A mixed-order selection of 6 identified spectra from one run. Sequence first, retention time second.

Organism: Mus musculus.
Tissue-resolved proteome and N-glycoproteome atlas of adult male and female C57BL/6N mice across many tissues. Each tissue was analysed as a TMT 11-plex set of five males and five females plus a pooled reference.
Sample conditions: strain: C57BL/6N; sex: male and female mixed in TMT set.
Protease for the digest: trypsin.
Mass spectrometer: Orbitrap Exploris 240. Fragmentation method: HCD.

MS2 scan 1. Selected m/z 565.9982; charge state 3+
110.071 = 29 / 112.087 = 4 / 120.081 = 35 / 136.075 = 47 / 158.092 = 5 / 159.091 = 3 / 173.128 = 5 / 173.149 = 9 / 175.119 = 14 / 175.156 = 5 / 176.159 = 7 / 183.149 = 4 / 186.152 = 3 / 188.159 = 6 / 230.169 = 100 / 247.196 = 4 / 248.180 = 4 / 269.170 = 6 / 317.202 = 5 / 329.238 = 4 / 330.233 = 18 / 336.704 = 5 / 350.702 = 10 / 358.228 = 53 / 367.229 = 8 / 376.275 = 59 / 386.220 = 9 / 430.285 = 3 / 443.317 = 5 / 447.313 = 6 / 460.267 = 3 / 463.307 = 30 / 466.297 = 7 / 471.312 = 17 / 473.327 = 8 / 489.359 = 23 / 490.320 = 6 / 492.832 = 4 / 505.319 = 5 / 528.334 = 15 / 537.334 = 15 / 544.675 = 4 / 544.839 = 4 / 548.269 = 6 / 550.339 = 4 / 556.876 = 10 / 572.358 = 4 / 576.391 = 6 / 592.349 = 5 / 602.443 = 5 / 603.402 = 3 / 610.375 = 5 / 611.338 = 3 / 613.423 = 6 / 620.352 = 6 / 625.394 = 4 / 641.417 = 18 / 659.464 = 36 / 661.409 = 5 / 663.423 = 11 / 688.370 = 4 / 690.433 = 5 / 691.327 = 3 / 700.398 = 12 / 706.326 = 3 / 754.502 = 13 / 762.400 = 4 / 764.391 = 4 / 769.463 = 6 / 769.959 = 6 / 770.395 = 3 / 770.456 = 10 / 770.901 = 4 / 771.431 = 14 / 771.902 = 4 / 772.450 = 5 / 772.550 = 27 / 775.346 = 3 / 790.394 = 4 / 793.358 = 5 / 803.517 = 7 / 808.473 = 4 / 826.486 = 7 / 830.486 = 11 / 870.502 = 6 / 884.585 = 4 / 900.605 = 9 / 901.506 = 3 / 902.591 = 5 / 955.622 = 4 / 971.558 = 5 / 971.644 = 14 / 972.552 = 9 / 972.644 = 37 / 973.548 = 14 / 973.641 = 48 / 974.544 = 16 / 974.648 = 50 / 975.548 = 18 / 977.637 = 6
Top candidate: (+229.16)-HVAYAVYSLSK(+229.16) (near certain)
Marked peaks: 376.28 y1 | 463.31 y2 | 576.39 y3 | 663.42 y4 | 826.49 y5 | 367.23 b1 | 466.30 b2 | 537.33 b3 | 269.17 b3++ | 700.40 b4 | 350.70 b4++ | 771.43 b5 | 386.22 b5++ | 870.50 b6 | 808.47 y5-H2O | 110.07 Imm-H | 136.08 Imm-Y | 230.17 intact tag
tR = 44.7 min

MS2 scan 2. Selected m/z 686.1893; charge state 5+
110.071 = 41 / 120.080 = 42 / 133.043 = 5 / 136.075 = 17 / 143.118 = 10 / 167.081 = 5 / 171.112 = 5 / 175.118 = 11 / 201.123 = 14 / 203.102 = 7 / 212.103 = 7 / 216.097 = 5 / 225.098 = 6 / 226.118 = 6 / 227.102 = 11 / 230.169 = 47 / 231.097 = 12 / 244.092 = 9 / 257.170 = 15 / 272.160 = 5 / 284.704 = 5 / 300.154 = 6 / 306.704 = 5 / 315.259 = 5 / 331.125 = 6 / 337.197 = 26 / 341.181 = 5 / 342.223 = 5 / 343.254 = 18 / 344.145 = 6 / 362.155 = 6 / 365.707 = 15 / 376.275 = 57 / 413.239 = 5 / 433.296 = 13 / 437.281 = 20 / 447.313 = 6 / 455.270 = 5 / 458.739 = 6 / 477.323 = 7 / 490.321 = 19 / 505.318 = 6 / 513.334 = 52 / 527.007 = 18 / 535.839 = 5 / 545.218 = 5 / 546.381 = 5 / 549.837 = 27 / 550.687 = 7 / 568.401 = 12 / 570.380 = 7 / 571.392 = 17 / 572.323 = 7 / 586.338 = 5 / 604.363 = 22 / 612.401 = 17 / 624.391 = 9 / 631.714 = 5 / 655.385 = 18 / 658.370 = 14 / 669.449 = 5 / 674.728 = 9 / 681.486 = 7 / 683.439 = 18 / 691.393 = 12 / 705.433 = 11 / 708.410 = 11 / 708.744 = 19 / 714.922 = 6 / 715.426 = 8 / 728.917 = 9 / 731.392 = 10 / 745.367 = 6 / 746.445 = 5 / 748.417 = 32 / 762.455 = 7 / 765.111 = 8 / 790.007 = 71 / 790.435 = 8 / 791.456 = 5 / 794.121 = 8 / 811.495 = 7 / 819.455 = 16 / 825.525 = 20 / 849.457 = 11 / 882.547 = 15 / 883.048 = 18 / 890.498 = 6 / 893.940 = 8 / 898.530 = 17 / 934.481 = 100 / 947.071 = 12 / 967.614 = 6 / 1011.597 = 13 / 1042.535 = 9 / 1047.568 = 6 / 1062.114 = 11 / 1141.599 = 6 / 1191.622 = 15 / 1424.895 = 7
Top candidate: (+229.16)-IFNSGADLSGITEENAPLK(+229.16)LSQAVHK(+229.16) (near certain)
Marked peaks: 376.28 y1 | 513.33 y2 | 257.17 y2++ | 612.40 y3 | 306.70 y3++ | 683.44 y4 | 342.22 y4++ | 811.50 y5 | 898.53 y6 | 790.01 y10++ | 527.01 y10+++ | 825.53 y11++ | 550.69 y11+++ | 882.55 y12++ | 947.07 y13++ | 631.71 y13+++ | 674.73 y14+++ | 1062.11 y15++ | 708.41 y15+++ | 765.11 y17+++ | 794.12 y18+++ | 343.25 b1 | 490.32 b2 | 604.36 b3 | 691.39 b4 | 748.42 b5 | 819.46 b6 | 934.48 b7 | 1047.57 b8 | 1191.62 b10 | 731.39 b5-NH3 | 315.26 a1 | 791.46 a6 | 143.12 internal GI-CO | 171.11 internal GI | 201.12 internal LS | 203.10 internal TE-CO | 216.10 internal SQ | 231.10 internal TE | 244.09 internal EN | 272.16 internal GIT | 300.15 internal ADL | 331.13 internal SGAD | 568.40 internal PLK(+229.16) | 681.49 internal PLK(+229.16)L | 110.07 Imm-H | 120.08 Imm-F | 230.17 intact tag | 708.74 y15+++ 13C | 883.05 y12++ 13C
tR = 63.2 min

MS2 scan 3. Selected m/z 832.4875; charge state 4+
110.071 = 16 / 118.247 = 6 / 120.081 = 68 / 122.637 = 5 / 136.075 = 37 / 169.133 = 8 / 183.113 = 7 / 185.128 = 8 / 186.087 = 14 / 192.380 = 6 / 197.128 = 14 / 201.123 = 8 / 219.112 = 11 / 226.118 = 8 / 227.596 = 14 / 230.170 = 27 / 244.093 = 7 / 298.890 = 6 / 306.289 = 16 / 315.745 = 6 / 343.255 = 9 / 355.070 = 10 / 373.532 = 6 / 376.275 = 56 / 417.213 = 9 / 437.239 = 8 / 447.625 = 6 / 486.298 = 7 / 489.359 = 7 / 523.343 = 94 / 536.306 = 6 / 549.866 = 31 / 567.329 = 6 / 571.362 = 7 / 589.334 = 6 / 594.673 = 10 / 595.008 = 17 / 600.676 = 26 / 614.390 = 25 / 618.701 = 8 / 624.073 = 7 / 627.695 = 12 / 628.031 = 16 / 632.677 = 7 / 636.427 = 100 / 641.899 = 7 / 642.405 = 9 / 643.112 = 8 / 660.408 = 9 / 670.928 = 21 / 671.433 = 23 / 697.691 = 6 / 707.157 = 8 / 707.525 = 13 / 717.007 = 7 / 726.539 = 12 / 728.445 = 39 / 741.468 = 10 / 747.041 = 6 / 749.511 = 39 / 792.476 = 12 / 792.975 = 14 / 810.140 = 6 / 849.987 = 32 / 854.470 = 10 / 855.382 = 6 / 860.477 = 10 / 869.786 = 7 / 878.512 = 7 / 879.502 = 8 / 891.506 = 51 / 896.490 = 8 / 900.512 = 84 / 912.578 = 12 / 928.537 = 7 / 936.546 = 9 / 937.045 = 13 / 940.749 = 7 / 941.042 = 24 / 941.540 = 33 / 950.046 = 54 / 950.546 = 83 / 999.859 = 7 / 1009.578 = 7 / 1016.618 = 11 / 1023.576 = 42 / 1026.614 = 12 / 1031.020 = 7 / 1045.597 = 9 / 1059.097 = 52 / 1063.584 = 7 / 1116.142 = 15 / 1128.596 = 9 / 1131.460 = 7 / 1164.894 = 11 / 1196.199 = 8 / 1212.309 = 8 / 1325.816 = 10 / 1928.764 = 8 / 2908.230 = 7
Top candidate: (+229.16)-IVEAVK(+229.16)ELDQDTVFALANYILFK(+229.16) (near certain)
Marked peaks: 376.28 y1 | 523.34 y2 | 636.43 y3 | 749.51 y4 | 912.58 y5 | 1026.61 y6 | 343.26 b1 | 571.36 b3 | 642.41 b4 | 741.47 b5 | 549.87 b6++ | 614.39 b7++ | 670.93 b8++ | 728.45 b9++ | 792.48 b10++ | 849.99 b11++ | 900.51 b12++ | 950.05 b13++ | 1023.58 b14++ | 1059.10 b15++ | 1009.58 y6-NH3 | 891.51 b12-H2O++ | 941.04 b13-H2O++ | 941.54 b13-NH3++ | 183.11 internal TV-H2O | 185.13 internal AL | 186.09 internal AN | 201.12 internal TV | 219.11 internal FA | 244.09 internal DQ | 120.08 Imm-F | 136.08 Imm-Y | 230.17 intact tag | 671.43 b8++ 13C | 792.98 b10++ 13C | 950.55 b13++ 13C
tR = 98.4 min

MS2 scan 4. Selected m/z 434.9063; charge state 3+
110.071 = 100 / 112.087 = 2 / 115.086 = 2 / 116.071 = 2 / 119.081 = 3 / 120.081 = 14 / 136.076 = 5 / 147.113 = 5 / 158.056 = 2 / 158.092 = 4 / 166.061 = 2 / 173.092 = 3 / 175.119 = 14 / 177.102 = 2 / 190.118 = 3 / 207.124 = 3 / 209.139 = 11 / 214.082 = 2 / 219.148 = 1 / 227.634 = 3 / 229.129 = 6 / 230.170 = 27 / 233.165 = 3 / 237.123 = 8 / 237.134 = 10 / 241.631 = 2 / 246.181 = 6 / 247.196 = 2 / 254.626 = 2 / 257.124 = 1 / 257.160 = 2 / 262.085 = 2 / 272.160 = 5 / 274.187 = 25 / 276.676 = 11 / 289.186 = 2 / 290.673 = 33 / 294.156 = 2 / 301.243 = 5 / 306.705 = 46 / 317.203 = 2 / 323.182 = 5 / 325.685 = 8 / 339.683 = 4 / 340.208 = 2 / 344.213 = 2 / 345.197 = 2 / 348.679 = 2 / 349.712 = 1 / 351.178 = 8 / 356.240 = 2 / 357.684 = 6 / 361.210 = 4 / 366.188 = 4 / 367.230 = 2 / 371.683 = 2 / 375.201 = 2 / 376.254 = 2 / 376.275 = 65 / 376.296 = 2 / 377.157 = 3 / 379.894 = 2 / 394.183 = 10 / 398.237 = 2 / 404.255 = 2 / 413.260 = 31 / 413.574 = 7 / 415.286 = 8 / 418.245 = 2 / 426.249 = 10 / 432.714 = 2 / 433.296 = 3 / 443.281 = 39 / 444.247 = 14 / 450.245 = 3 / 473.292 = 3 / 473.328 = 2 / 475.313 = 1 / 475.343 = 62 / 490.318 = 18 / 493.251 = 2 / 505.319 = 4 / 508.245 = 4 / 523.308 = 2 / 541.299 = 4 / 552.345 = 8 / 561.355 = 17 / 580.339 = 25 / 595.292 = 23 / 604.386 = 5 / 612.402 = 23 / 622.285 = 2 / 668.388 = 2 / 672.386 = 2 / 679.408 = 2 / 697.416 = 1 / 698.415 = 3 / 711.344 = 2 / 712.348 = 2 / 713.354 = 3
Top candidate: (+229.16)-MM(+15.99)PHANK(+229.16) (very likely)
Marked peaks: 376.28 y1 | 490.32 y2 | 561.36 y3 | 698.42 y4 | 349.71 y4++ | 398.24 y5++ | 361.21 b1 | 508.25 b2 | 371.68 b4++ | 473.29 y2-NH3 | 444.25 b2-CH4SO | 541.30 b3-CH4SO | 413.57 parent-CH4SO+++ | 110.07 Imm-H | 230.17 intact tag
tR = 20.6 min

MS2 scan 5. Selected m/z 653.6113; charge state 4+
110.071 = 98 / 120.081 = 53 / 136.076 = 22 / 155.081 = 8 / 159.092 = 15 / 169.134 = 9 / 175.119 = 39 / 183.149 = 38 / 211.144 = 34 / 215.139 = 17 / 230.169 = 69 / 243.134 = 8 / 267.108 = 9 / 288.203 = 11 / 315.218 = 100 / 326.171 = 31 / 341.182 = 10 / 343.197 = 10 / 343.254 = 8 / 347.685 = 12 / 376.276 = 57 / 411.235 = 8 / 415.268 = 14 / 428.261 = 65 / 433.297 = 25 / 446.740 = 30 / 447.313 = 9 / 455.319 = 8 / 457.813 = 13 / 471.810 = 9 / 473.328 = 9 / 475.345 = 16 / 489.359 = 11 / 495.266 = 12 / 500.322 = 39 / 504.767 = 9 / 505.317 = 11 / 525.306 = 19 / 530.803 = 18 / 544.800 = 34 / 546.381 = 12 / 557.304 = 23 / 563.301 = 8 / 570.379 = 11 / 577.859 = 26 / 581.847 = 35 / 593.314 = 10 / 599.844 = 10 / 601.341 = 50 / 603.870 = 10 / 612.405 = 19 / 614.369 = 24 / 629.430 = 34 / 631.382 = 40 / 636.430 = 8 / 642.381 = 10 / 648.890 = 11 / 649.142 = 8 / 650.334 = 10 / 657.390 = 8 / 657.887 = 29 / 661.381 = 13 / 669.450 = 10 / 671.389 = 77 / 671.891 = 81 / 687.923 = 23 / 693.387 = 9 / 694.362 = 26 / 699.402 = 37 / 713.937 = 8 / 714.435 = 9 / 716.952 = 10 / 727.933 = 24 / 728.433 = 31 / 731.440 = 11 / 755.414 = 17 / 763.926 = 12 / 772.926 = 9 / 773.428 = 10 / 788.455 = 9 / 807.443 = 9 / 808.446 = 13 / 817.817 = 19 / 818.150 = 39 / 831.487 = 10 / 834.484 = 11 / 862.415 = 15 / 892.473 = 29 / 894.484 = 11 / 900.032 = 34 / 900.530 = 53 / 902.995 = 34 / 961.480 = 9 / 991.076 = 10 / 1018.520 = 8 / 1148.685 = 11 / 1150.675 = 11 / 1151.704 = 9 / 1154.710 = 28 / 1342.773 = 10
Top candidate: (+229.16)-ADFK(+229.16)ELVLSNNDLHEPGVR (near certain)
Marked peaks: 175.12 y1 | 428.26 y4 | 557.30 y5 | 694.36 y6 | 347.69 y6++ | 807.44 y7 | 563.30 b3 | 525.31 b5++ | 581.85 b6++ | 631.38 b7++ | 687.92 b8++ | 731.44 b9++ | 788.46 b10++ | 903.00 b12++ | 411.24 y4-NH3 | 894.48 b12-NH3++ | 110.07 Imm-H | 120.08 Imm-F | 230.17 intact tag
tR = 55.8 min

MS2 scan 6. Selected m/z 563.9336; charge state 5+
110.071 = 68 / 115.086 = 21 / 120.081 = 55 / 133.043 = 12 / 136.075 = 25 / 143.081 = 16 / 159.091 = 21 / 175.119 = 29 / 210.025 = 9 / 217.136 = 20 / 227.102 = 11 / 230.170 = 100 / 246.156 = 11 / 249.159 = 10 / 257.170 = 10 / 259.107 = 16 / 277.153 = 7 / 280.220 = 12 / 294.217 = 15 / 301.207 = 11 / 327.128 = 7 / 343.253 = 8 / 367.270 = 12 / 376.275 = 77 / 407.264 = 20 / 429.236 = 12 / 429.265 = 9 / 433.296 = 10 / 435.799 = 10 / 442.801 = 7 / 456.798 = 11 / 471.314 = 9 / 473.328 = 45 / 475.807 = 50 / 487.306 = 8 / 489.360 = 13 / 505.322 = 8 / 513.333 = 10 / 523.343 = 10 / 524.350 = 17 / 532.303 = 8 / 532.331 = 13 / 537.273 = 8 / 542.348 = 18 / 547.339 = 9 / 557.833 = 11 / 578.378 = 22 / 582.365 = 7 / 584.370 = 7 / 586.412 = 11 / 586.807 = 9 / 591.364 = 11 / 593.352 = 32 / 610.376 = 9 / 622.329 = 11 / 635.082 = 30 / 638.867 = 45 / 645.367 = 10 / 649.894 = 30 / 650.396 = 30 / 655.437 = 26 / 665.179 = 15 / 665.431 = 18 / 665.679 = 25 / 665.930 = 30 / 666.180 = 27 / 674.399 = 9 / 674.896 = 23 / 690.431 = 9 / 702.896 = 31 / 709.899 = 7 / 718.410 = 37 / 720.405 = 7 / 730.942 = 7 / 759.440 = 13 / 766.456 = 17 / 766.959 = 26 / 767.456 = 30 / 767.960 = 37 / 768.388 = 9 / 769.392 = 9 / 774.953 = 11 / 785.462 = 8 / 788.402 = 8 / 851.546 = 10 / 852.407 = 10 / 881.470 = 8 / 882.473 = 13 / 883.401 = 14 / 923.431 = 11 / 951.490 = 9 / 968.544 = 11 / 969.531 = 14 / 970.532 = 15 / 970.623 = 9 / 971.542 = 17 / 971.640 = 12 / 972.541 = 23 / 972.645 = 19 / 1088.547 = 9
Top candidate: (+229.16)-YSLK(+229.16)PNDQILAEDK(+229.16)HK(+229.16) (near certain)
Marked peaks: 376.28 y1 | 513.33 y2 | 257.17 y2++ | 435.80 y3++ | 557.83 y5++ | 649.89 y7++ | 593.35 b3 | 475.81 b4++ | 638.87 b7++ | 702.90 b8++ | 759.44 b9++ | 327.13 internal PND | 655.44 internal SLK(+229.16)P | 110.07 Imm-H | 136.08 Imm-Y | 230.17 intact tag | 650.40 y7++ 13C
tR = 42.4 min